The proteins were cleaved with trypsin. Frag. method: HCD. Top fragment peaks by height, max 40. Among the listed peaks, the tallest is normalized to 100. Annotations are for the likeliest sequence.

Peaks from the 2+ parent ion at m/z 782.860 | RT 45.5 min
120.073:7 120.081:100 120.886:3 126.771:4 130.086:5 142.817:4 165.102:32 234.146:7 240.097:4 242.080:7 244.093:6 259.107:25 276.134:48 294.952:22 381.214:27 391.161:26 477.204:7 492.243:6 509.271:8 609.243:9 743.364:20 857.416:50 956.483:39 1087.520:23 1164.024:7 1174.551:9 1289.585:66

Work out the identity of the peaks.
234.146 y2 +SK | 381.214 y3 +F | 509.271 y4 +Q | 743.364 y6 +SF | 857.416 y7 +N | 956.483 y8 +V | 1087.520 y9 +M | 1174.551 y10 +S | 1289.585 y11 +D | 276.134 b2 +FQ | 391.161 b3 +D | 130.086 y1-NH3 | 492.243 y4-NH3 | 259.107 b2-NH3 | 244.093 int. QD | 120.081 imm(F)

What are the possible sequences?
{"FQDSMVNSFQFSK": "99%"}

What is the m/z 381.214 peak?
That's y3 at m/z 381.214, in other words the last 3 residues (FSK), charge 1+.